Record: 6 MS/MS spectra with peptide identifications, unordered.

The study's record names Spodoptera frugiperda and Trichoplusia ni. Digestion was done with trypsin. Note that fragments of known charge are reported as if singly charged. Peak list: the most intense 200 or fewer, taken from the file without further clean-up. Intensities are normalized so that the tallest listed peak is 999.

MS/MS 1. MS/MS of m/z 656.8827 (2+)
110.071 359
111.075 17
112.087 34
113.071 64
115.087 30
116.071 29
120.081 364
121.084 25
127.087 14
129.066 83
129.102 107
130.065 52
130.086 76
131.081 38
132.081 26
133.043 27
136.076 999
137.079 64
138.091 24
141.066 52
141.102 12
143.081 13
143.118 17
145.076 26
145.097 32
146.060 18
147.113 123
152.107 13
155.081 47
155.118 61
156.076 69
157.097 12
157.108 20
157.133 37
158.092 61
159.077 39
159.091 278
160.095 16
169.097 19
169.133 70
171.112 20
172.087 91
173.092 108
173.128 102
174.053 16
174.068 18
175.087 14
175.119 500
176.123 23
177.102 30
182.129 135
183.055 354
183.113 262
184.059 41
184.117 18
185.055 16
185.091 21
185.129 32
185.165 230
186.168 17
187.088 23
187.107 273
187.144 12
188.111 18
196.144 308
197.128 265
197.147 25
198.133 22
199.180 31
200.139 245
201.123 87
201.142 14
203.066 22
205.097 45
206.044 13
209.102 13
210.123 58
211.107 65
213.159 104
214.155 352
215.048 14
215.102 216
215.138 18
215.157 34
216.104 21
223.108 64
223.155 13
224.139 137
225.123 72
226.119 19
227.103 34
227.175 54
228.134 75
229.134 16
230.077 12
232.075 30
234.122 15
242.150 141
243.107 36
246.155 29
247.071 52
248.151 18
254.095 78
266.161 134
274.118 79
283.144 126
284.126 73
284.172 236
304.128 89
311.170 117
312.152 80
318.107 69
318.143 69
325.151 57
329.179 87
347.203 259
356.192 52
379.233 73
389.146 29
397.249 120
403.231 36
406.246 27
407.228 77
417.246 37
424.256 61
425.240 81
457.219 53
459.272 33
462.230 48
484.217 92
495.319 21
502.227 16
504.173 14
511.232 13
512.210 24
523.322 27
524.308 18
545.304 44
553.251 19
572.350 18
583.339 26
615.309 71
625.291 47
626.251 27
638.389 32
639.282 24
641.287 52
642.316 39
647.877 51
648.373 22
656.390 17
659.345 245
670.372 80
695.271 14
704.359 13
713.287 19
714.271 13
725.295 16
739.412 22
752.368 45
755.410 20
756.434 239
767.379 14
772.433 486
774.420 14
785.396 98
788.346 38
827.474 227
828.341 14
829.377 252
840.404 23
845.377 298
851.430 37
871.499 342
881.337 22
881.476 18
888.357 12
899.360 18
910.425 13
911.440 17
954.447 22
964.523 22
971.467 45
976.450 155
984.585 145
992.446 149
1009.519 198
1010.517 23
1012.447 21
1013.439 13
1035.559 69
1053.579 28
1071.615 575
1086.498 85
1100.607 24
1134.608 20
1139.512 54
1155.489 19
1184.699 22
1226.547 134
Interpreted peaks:
175.119: y1
417.246: y3
545.304: y4
659.345: y5
772.433: y6
871.499: y7
984.585: y8
1071.615: y9
1184.699: y10
242.150: b2
329.179: b3
157.108: y1-18
158.092: y1-17
642.316: y5-17
755.410: y6-17
224.139: b2-18
225.123: b2-17
311.170: b3-18
312.152: b3-17
424.256: b4-18
425.240: b4-17
523.322: b5-18
524.308: b5-17
214.155: a2
647.877: precursor-18^2
356.192: int. INQ
112.087: imm. R-17
176.123: y1 13C
Putative peptide: QLSLVINQIER, almost certain, 99%
PTMs: none
Explained intensity: 24%
Source protein: Uncharacterized protein LOC118279006 (LOC118279006, A0A9R0F3W3)

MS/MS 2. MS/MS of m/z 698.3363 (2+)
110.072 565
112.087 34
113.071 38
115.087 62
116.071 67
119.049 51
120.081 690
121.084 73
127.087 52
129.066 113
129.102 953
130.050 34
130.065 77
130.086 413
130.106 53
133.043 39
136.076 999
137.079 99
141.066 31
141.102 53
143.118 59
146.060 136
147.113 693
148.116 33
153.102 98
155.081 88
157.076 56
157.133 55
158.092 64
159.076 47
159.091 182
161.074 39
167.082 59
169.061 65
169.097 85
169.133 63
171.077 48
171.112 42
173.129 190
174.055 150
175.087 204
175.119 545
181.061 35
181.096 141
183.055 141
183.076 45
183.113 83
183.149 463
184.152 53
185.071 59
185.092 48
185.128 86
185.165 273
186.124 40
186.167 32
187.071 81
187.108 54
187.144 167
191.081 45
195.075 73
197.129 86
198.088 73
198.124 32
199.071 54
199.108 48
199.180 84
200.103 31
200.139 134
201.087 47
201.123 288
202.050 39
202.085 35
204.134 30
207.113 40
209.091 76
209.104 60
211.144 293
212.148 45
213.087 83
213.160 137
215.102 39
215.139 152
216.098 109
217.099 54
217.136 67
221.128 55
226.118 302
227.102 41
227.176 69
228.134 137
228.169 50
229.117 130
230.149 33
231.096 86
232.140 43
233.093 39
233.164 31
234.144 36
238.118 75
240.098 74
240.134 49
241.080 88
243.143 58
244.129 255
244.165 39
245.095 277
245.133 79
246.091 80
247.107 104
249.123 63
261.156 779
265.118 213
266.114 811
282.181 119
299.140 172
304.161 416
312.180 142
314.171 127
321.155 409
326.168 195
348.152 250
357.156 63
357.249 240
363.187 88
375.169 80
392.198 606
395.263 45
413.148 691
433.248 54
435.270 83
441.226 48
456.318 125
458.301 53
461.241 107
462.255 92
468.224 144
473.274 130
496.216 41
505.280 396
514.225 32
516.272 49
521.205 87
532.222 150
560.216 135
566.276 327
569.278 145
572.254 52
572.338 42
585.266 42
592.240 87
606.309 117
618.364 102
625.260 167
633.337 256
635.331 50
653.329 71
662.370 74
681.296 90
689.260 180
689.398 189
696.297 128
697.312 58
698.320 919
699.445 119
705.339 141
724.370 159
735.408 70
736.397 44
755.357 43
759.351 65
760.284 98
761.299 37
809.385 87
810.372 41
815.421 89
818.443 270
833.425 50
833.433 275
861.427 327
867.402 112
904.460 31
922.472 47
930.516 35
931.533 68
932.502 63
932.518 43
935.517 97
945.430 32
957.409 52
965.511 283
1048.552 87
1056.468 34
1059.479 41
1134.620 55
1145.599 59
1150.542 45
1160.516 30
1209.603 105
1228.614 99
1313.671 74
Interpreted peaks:
147.113: y1
261.156: y2
392.198: y3
505.280: y4
618.364: y5
689.398: y6
818.443: y7
965.511: y8
1209.603: y10
187.071: b2
129.102: y1-18
130.086: y1-17
243.143: y2-18
244.129: y2-17
375.169: y3-17
1048.552: y9-64
1145.599: y10-64
169.061: b2-18
266.114: b3-18
413.148: b4-18
514.225: b5-64
560.216: b5-18
689.260: b6-18
159.076: a2
314.171: int. EAI
348.152: int. FEA
461.241: int. FEAI
521.205: int. PM[Oxidation]FE
592.240: int. PM[Oxidation]FEA
120.081: imm. F
121.084: imm. F 13C
148.116: y1 13C
245.133: y2-17 13C
Putative peptide: EGPM[Oxidation]FEAIIMNK, almost certain, 99%
PTMs: oxidation on M4
Explained intensity: 32%

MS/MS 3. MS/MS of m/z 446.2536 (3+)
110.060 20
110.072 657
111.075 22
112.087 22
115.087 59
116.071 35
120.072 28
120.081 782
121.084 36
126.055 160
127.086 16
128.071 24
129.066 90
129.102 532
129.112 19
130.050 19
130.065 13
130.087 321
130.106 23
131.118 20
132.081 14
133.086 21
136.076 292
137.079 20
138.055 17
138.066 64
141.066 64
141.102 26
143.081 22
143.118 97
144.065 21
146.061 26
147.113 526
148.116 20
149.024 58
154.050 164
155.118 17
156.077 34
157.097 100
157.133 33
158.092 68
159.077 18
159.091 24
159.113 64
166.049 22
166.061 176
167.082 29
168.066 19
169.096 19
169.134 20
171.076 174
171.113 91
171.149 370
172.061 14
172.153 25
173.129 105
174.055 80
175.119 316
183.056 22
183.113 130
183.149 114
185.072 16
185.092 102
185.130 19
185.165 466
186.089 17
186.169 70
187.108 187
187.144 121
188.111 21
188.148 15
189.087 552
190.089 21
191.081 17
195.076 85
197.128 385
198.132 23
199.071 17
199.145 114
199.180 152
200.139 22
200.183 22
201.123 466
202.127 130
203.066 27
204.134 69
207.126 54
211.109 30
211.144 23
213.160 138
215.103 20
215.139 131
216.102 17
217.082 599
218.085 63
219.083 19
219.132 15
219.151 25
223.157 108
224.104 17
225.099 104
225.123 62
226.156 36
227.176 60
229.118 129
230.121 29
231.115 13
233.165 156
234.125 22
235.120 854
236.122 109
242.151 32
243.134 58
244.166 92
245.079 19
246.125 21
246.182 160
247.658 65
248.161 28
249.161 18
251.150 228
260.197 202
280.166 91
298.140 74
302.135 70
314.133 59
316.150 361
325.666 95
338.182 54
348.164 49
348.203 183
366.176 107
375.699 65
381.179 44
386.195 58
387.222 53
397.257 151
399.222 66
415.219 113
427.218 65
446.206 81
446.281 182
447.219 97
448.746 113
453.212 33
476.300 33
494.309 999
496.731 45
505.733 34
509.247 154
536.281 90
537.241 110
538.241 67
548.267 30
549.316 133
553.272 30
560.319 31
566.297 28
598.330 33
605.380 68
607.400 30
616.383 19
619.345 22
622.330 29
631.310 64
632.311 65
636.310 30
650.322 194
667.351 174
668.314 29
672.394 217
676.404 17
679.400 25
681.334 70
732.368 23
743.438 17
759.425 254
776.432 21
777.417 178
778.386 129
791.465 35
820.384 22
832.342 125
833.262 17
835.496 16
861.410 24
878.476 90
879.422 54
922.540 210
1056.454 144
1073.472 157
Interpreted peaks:
147.113: y1
260.197: y2
397.257: y3
494.309: y4
247.658: y4^2
835.496: y7
922.540: y8
217.082: b2
316.150: b3
415.219: b4
129.102: y1-18
130.087: y1-17
476.300: y4-18
199.071: b2-18
298.140: b3-18
189.087: a2
387.222: a4
302.135: int. VSD
348.203: int. IPH
110.072: imm. H
111.075: imm. H 13C
148.116: y1 13C
190.089: a2 13C
218.085: b2 13C
248.161: y4^2 13C
Putative peptide: SEVVSDLIPHIK, almost certain, 99%
PTMs: none
Explained intensity: 29%

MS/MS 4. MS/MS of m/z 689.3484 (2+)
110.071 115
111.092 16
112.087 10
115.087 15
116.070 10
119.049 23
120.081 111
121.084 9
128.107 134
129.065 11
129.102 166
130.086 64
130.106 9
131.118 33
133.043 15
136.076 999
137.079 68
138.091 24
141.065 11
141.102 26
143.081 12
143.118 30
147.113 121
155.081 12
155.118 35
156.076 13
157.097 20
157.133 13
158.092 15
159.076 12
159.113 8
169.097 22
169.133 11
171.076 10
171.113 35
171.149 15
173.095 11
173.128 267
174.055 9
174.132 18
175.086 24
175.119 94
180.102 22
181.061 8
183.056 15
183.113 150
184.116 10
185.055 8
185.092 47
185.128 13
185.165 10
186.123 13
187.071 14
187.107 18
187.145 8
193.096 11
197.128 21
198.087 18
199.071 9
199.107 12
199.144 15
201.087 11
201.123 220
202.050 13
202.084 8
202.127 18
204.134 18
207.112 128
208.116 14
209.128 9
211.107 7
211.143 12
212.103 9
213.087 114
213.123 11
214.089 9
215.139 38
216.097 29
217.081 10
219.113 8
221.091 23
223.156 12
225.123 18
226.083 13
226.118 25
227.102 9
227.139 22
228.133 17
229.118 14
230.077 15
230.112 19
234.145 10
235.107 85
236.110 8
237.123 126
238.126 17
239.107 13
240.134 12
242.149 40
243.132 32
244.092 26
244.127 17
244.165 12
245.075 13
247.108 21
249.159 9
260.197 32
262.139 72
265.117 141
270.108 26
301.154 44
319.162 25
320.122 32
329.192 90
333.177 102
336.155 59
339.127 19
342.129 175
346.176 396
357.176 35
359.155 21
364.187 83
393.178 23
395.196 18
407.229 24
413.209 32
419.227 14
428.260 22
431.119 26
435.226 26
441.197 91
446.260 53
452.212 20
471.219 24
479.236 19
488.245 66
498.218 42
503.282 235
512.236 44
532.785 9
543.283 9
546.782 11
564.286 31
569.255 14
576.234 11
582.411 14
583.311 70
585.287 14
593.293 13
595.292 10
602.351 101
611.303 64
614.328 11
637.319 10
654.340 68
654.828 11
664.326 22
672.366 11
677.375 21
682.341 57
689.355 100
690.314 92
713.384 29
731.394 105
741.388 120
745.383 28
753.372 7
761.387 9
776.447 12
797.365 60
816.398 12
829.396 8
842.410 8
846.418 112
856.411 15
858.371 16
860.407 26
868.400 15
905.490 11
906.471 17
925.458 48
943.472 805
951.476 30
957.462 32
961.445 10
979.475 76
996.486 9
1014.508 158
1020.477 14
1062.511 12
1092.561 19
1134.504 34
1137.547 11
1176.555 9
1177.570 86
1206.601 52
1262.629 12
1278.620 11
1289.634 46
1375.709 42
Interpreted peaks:
147.113: y1
262.139: y2
333.177: y3
446.260: y4
503.282: y5
602.351: y6
731.394: y7
846.418: y8
943.472: y9
1014.508: y10
1177.570: y11
1278.620: y12
201.123: b2
364.187: b3
435.226: b4
129.102: y1-18
130.086: y1-17
244.127: y2-18
713.384: y7-18
829.396: y8-17
925.458: y9-18
183.113: b2-18
346.176: b3-18
173.128: a2
407.229: a4
141.102: int. AP-28
143.118: int. GL-28
157.097: int. VG
157.133: int. LA-28
159.076: int. AD-28
169.097: int. AP
171.113: int. GL
185.092: int. PD-28
185.128: int. LA
187.071: int. AD
207.112: int. YA-28
211.107: int. EV-18
213.087: int. PD
217.081: int. DE-28
229.118: int. EV
235.107: int. YA
237.123: int. TY-28
242.149: int. GLA
245.075: int. DE
247.108: int. TY-18
265.117: int. TY
336.155: int. TYA
342.129: int. PDE
357.176: int. GLAD
441.197: int. PDEV
498.218: int. PDEVG
611.303: int. PDEVGL
136.076: imm. Y
130.106: y1-18 13C
137.079: imm. Y 13C
174.132: a2 13C
184.116: b2-18 13C
202.127: b2 13C
208.116: int. YA-28 13C
214.089: int. PD 13C
236.110: int. YA 13C
238.126: int. TY-28 13C
Putative peptide: VTYAPDEVGLADK, almost certain, 99%
PTMs: none
Explained intensity: 64%

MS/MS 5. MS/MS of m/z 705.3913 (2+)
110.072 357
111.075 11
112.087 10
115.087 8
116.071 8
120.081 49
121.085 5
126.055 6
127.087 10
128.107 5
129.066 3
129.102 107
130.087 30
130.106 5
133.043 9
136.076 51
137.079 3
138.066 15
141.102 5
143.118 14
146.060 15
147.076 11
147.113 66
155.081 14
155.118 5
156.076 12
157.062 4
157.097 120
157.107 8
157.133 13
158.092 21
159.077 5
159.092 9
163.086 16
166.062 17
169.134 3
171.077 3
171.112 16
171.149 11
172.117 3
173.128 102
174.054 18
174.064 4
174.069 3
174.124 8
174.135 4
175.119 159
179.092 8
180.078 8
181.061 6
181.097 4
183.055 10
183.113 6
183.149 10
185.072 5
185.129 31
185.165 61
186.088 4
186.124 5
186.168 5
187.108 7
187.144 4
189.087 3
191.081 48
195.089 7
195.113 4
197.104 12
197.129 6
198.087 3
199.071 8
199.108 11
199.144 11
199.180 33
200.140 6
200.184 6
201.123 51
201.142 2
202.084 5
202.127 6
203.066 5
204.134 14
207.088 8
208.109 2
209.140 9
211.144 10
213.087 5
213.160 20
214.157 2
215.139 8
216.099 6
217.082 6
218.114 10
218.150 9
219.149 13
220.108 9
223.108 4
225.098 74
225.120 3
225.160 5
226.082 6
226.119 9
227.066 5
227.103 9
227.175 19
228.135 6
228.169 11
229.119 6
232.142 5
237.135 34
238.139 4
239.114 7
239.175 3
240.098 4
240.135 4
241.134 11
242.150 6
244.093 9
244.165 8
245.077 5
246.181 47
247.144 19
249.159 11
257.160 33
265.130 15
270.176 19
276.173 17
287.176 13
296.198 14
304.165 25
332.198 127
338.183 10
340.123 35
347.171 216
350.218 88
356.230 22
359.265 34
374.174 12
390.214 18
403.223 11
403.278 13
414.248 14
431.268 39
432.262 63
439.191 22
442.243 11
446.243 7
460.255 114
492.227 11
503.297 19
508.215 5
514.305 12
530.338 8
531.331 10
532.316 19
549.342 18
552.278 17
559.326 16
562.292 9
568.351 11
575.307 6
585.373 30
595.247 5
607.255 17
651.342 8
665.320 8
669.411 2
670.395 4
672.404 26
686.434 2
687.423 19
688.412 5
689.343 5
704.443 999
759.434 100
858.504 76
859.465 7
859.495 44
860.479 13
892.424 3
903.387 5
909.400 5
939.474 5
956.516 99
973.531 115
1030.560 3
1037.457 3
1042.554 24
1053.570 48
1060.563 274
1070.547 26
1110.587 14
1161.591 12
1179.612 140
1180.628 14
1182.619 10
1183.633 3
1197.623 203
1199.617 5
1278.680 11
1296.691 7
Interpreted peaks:
175.119: y1
585.373: y5
672.404: y6
759.434: y7
858.504: y8
973.531: y9
1060.563: y10
1197.623: y11
1296.691: y12
213.160: b2
350.218: b3
552.278: b5
651.342: b6
157.107: y1-18
158.092: y1-17
1042.554: y10-18
1179.612: y11-18
1278.680: y12-18
185.165: a2
173.128: int. LS-28
183.113: int. LS-18
183.149: int. PL-28
187.108: int. VS
197.104: int. HS-28
201.123: int. LS
203.066: int. SD
207.088: int. HS-18
209.140: int. VH-28
211.144: int. PL
225.098: int. HS
237.135: int. VH
340.123: int. HSD
439.191: int. VHSD
110.072: imm. H
112.087: imm. R-17
111.075: imm. H 13C
186.168: a2 13C
202.127: int. LS 13C
238.139: int. VH 13C
Putative peptide: IVHSDVSSPLSLR, almost certain, 99%
PTMs: none
Explained intensity: 37%

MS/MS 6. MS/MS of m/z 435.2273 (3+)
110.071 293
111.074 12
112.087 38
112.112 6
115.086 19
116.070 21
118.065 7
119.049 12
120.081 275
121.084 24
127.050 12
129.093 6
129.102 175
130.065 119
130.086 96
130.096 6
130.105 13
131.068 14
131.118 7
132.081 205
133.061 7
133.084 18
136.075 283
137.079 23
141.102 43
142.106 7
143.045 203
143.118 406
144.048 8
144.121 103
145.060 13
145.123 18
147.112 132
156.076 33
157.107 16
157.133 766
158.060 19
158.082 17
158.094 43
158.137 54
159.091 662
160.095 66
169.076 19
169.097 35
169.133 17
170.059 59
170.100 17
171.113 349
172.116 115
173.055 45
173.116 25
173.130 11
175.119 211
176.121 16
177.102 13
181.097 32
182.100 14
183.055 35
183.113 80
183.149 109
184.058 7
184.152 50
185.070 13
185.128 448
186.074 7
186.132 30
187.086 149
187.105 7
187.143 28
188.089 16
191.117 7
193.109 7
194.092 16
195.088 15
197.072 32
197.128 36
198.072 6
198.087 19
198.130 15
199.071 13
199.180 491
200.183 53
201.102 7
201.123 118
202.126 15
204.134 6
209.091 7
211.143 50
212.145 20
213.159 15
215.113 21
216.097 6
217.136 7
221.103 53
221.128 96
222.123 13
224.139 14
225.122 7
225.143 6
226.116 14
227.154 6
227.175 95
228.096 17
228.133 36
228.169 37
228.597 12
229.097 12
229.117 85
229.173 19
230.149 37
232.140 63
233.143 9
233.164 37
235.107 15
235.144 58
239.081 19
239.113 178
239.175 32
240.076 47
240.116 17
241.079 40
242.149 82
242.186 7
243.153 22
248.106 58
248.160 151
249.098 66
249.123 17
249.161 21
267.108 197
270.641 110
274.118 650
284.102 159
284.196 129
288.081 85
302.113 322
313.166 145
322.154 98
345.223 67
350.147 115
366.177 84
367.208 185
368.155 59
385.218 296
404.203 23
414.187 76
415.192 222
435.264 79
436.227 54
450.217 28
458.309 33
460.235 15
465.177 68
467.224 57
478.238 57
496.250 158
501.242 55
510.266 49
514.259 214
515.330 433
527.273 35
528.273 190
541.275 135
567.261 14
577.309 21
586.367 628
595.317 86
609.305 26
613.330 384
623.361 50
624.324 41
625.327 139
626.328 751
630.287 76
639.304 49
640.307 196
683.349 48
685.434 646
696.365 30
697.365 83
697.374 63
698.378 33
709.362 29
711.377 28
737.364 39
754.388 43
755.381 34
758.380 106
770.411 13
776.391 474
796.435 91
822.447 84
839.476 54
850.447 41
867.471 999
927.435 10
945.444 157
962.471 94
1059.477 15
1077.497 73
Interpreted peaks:
147.112: y1
248.160: y2
385.218: y3
514.259: y4
613.330: y5
776.391: y6
962.471: y7
1077.497: y8
227.175: b2
129.102: y1-18
130.086: y1-17
230.149: y2-18
116.070: y2-17^2
367.208: y3-18
496.250: y4-18
249.123: y4-17^2
595.317: y5-18
758.380: y6-18
945.444: y7-17
1059.477: y8-18
510.266: b4-18
199.180: a2
350.147: int. EHT-18
366.177: int. VEH
368.155: int. EHT
465.177: int. DWY
467.224: int. VEHT
110.071: imm. H
136.075: imm. Y
159.091: imm. W
111.074: imm. H 13C
137.079: imm. Y 13C
160.095: imm. W 13C
200.183: a2 13C
249.161: y2 13C
Putative peptide: ILDWYVEHTK, almost certain, 99%
PTMs: none
Explained intensity: 28%